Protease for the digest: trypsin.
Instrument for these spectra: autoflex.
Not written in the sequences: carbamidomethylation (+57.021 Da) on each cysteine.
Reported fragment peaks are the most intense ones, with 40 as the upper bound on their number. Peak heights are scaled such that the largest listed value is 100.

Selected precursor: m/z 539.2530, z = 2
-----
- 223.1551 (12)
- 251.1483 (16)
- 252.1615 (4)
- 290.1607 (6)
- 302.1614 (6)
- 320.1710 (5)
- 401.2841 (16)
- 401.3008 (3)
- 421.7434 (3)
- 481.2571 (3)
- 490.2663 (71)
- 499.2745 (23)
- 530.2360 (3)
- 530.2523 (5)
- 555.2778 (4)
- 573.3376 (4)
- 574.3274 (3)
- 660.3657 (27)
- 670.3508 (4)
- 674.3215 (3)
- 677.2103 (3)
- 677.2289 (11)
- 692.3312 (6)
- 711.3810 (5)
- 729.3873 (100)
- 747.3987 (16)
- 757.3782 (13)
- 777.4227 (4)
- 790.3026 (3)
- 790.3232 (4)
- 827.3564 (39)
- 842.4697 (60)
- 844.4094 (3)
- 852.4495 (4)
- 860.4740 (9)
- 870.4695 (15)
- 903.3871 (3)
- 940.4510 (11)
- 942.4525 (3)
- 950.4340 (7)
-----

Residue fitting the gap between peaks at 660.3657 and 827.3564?
That is a gap of 166.9907, so it matches serine (S) with phosphorylation (residue mass 166.9984).

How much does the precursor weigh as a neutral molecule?
Subtract 1.00728 from the m/z and multiply the result by 2: 1076.491 Da.

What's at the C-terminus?
R, arginine.

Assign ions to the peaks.
401.2841: y3
573.3376: y5
660.3657: y6
827.3564: y7
940.4510: y8
251.1483: b2
677.2289: b6
790.3232: b7
903.3871: b8
729.3873: y7-98
842.4697: y8-98
421.7434: y8-98(2+)
320.1710: b3-98
692.3312: b7-98
223.1551: a2
490.2663: p-98(2+)
530.2523: p-18(2+)

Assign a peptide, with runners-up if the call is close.
- HLS[+79.9663]SGDLLR | 0.98

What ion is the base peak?
The signal at m/z 729.3873 corresponds to y7-98, namely the last 7 residues (SSGDLLR), charge 1+ after loss of phosphoric acid.